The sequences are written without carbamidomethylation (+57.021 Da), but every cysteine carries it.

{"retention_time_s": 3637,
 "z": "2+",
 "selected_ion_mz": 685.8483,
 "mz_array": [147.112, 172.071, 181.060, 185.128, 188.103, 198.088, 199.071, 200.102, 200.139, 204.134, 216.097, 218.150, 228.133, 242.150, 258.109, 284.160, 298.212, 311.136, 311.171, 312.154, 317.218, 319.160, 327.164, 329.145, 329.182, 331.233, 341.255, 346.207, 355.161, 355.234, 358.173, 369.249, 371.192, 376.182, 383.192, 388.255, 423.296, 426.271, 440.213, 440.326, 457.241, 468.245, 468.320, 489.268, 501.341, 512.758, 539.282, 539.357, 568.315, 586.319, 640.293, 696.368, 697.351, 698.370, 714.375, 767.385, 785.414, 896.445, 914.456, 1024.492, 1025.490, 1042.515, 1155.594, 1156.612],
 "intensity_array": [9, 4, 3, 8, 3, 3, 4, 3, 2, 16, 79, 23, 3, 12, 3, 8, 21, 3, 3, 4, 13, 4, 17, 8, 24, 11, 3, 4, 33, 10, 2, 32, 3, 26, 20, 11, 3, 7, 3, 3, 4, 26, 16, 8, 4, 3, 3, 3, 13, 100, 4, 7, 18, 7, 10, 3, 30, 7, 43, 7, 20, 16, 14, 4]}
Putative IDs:
* TNLQEAQPLGN(deam)GK [99%]
Mods: deamidation on N11
Molecular formula: C57H95N17O22
Theoretical neutral mass: 1369.6838 Da
Precursor error: -1.2 ppm
Share of listed intensity explained: 62%
From protein: Outer membrane porin F (ompF, P02931)
Protein positions: 219-231
Precursor neutral mass: 1369.682 Da
Order not fixed by the main ion series: T1-N2
Marked peaks:
y_1	147.11
a_2	188.10
b_2-H2O	198.09
b_2-NH3	199.07
AQ internal	200.10
NL-CO internal	200.14
y_2	204.13
b_2	216.10
NL internal	228.13
LQ internal	242.15
QE internal	258.11
QEA-H2O internal	311.14
b_3-H2O	311.17
b_3-NH3	312.15
y_3	319.16
QEA internal	329.15
b_3	329.18
y_4-H2O	358.17
LQE internal	371.19
y_4	376.18
PLGN(deam) internal	383.19
b_4-NH3	440.21
b_4	457.24
y_5	489.27
y_10-H2O^2	512.76
y_6	586.32
b_6-NH3	640.29
y_7-NH3	697.35
y_7	714.38
y_8	785.41
y_9-H2O	896.45
y_9	914.46
y_10-NH3	1025.49
y_10	1042.52
y_11	1155.59

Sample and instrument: Conditions of this sample: organism: Bdellovibrio bacteriovorus; material: cells; extract: whole cell extract; method: Q Exactive, HCD, 120 min gradient. Peptides were generated by digestion with trypsin. Dissociation method: HCD.